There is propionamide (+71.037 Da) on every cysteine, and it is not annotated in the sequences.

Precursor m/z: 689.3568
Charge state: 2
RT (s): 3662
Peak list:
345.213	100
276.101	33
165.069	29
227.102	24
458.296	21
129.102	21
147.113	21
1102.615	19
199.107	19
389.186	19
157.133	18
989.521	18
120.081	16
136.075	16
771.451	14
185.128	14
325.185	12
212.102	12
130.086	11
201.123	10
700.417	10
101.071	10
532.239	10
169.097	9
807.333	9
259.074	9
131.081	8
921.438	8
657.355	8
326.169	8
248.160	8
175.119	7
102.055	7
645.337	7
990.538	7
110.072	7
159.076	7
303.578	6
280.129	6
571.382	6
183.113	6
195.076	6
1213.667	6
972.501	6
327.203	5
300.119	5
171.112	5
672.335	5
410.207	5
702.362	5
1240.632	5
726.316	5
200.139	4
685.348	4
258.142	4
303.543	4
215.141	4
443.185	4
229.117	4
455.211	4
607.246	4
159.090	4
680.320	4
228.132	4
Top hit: M[Oxidation]QLW[Dioxidation]AEILPTK (90%)
Modifications: oxidation on M1 and dioxidation on W4
Formula: C62H100N14O19S
Monoisotopic mass: 1376.7010 Da
Bond coverage: 9 of 10
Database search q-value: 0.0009
Residues whose order the peaks leave open: M1-Q2
Labelled peaks:
101.071 → Q immonium
102.055 → E immonium
129.102 → y1-H2O
130.086 → y1-NH3
147.113 → y1
159.090 → W immonium
171.112 → int. PT-CO
199.107 → int. PT
212.102 → b2-CH4SO
248.160 → y2
259.074 → b2-NH3
276.101 → b2
325.185 → b3-CH4SO
327.203 → y3-H2O
345.213 → y3
389.186 → b3
458.296 → y4
532.239 → int. LW[Dioxidation]AE
571.382 → y5
607.246 → b4
657.355 → p-CH4SO++
700.417 → y6
771.451 → y7
807.333 → b6
972.501 → y8-NH3
989.521 → y8
1102.615 → y9

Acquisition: Organism of origin: Bos taurus. The sample: strain: German Holstein; material: kidney cortex and medulla; medium: total mixed ration, 15% crude protein. Protein cleavage by trypsin. Instrument of acquisition: Q Exactive HF.